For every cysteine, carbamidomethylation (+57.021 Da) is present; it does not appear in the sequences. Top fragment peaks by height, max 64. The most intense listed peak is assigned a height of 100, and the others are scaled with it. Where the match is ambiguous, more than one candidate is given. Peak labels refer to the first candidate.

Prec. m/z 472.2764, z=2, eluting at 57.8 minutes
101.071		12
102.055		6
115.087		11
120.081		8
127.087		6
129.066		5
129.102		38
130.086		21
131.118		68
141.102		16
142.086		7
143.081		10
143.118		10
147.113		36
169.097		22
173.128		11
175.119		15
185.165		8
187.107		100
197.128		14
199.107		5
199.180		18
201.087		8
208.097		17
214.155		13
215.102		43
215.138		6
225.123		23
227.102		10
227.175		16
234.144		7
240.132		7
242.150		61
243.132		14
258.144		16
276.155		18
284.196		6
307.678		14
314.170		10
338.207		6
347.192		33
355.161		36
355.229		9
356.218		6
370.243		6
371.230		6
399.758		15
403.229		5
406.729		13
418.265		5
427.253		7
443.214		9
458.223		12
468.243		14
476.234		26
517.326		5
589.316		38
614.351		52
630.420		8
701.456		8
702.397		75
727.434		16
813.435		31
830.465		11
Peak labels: {"101.071": "Q immonium", "102.055": "E immonium", "129.102": "y_1-H2O+", "130.086": "y_1-NH3+", "147.113": "y_1+", "214.155": "a_2+", "225.123": "b_2-NH3+", "242.150": "b_2+", "258.144": "y_2-H2O+", "276.155": "y_2+", "314.170": "LEA internal", "338.207": "b_3-NH3+", "347.192": "y_3+", "356.218": "LLE internal", "406.729": "y_7-H2O++", "427.253": "LLEA internal", "443.214": "LEAE internal", "458.223": "y_4-H2O+", "476.234": "y_4+", "589.316": "y_5+", "702.397": "y_6+", "813.435": "y_7-NH3+", "830.465": "y_7+"}
Plausible peptides:
1. LQLLEAEK: 99%
Modified residues: none
Elemental formula: C42H74N10O14
Calculated mass: 942.5386 Da
Precursor error: -0.4 ppm
Explained intensity: 44%
Bond coverage: 7 of 7
Measured neutral mass: 942.538 Da

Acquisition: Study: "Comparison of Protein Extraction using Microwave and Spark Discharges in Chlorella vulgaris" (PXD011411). Origin (species): Chlorella vulgaris. Conditions of this sample: material: whole cells; treatment: spark discharge; extract: pellet; time: directly processed. The peptides result from digestion with trypsin. Run on Q Exactive, fragmented with HCD.